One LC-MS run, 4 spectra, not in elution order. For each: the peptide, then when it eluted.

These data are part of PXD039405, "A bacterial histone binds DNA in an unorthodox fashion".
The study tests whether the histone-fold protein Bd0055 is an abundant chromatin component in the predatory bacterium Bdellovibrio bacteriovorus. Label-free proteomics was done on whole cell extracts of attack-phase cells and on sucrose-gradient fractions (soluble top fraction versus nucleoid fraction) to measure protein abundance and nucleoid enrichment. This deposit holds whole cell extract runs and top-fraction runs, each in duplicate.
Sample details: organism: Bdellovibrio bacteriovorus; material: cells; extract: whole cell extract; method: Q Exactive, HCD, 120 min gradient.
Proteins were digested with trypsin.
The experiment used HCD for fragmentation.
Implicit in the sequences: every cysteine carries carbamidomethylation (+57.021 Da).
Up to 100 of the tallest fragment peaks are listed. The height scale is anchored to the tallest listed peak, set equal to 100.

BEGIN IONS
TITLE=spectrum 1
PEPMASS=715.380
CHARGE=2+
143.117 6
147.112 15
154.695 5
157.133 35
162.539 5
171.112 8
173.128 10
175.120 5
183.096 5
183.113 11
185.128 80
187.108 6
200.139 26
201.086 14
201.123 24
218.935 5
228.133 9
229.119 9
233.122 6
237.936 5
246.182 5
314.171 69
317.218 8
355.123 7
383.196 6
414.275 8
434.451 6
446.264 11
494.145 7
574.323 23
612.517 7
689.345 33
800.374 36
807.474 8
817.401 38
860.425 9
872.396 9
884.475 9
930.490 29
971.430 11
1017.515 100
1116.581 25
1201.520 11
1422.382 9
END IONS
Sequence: LAEVSLQN(deam)GAEAVK [confident]
Fragment ions: 1017.515 = y10, 185.128 = b2, 314.171 = b3, 817.401 = y8, 800.374 = y8-17, 157.133 = a2, 689.345 = y7, 930.490 = y9, 1116.581 = y11, 201.123 = internal-SL, 574.323 = y6, 147.112 = y1, 201.086 = internal-AE, 446.264 = y4, 183.113 = internal-SL-18, 173.128 = internal-SL-28, 229.119 = internal-EV, 171.112 = internal-AV, 317.218 = y3, 143.117 = internal-AV-28, 187.108 = internal-VS, 246.182 = y2
Recorded at 84.2 min

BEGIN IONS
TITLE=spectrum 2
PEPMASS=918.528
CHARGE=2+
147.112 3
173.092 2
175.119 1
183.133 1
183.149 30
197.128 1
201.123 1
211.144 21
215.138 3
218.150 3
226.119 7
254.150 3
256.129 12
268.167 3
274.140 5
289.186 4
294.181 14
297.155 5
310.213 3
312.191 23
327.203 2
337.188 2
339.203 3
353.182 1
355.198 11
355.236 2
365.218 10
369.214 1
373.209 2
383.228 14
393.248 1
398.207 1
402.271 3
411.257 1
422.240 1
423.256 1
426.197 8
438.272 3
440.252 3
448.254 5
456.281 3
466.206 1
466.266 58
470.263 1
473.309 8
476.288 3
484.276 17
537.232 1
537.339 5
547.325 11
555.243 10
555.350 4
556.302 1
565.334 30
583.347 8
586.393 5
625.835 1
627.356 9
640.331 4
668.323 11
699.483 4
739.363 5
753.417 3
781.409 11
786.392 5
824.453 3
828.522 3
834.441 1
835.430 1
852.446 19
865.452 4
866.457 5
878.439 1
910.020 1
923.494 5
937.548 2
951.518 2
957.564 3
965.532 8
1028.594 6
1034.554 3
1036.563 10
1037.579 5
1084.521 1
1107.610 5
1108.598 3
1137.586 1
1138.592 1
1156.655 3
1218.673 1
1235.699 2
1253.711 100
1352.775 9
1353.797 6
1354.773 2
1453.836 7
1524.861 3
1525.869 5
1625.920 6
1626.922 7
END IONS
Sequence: PITATVPQAEELLALAAK [confident]
Fragment ions: 1253.711 = y12, 466.266 = b5-18, 183.149 = a2, 565.334 = b6-18, 312.191 = b3, 211.144 = b2, 484.276 = b5, 294.181 = b3-18, 383.228 = b4, 256.129 = internal-TAT-18, 668.323 = internal-PQAEEL, 365.218 = b4-18, 555.243 = internal-PQAEE, 1352.775 = y13, 627.356 = y12^2+, 426.197 = internal-PQAE, 583.347 = b6, 473.309 = y5, 1453.836 = y14, 1626.922 = y16 13C, 226.119 = internal-PQ, 1625.920 = y16, 1028.594 = y10, 297.155 = internal-PQA, 586.393 = y6, 1525.869 = y15 13C, 274.140 = internal-TAT, 699.483 = y7, 289.186 = y3, 555.350 = a6, 147.112 = y1, 402.271 = y4, 215.138 = internal-IT, 1524.861 = y15, 456.281 = y5-17, 218.150 = y2, 1156.655 = y11, 828.522 = y8, 957.564 = y9, 373.209 = internal-TATV, 355.236 = a4, 173.092 = internal-TA, 327.203 = internal-ALAA, 1235.699 = y12-18, 201.123 = y2-17, 197.128 = internal-VP, 1138.592 = b11 13C, 910.020 = prec-17^2+, 369.214 = internal-ATVP, 1137.586 = b11
Recorded at 130.8 min

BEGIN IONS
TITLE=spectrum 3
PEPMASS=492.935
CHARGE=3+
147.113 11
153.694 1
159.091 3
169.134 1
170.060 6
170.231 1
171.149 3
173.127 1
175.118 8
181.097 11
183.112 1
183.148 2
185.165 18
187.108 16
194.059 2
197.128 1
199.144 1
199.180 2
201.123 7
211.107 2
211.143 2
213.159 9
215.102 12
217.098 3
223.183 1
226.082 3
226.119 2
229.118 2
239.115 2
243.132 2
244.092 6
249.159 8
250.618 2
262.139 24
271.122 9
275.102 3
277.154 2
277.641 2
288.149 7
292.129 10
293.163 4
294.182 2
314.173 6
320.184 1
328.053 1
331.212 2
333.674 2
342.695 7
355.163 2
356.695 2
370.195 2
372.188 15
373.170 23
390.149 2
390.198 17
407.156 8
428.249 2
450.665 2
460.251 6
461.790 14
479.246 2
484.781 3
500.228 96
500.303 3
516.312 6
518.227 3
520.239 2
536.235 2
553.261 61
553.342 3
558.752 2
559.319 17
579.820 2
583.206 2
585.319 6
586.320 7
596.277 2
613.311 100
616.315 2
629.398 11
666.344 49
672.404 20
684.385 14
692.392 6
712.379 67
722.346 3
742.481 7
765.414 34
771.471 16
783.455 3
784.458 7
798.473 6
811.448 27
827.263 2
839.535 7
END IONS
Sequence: MRPDLVVLYQDK [confident]
Fragment ions: 613.311 = b5, 500.228 = b4, 712.379 = b6, 553.261 = y4, 666.344 = y5, 765.414 = y6, 811.448 = b7, 262.139 = y2, 373.170 = y3-17, 185.165 = internal-LV-28, 390.198 = y3, 372.188 = y3-18, 684.385 = a6, 147.113 = y1, 292.129 = internal-YQ, 213.159 = internal-LV, 271.122 = b2-17, 249.159 = internal-LY-28, 407.156 = internal-YQD, 288.149 = b2, 201.123 = internal-DL-28, 586.320 = y10-18^2+, 585.319 = a5, 244.092 = internal-QD, 171.149 = internal-VV-28, 783.455 = a7, 229.118 = internal-DL, 333.674 = y5^2+, 520.239 = internal-LYQD, 250.618 = b4^2+, 536.235 = y4-17, 277.154 = internal-LY, 356.695 = b6^2+, 199.144 = internal-VV
Recorded at 90.8 min

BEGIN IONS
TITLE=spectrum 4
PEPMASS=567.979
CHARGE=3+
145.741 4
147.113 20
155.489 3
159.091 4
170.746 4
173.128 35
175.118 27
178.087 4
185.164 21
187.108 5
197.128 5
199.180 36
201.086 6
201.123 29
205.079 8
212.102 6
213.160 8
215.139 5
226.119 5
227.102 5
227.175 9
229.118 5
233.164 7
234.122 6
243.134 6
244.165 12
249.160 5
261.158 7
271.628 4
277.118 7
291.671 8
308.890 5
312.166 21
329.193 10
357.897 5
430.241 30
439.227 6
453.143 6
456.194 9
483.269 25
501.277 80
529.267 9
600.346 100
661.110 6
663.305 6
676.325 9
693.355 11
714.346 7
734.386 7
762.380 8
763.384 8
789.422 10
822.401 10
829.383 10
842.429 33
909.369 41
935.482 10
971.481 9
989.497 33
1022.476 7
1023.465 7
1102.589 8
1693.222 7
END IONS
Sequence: EALKN(deam)GVEFIVATPGR [probable]
Fragment ions: 600.346 = y6, 501.277 = y5, 989.497 = b9, 842.429 = b8, 430.241 = y4, 201.123 = internal-VE-28, 175.118 = y1, 483.269 = y5-18, 185.164 = internal-IV-28, 312.166 = y3-17, 329.193 = y3, 971.481 = b9-18, 213.160 = internal-IV, 1102.589 = b10, 291.671 = y6-18^2+, 261.158 = internal-FI, 233.164 = internal-FI-28, 277.118 = internal-EF, 201.086 = b2, 229.118 = internal-VE
Recorded at 100.7 min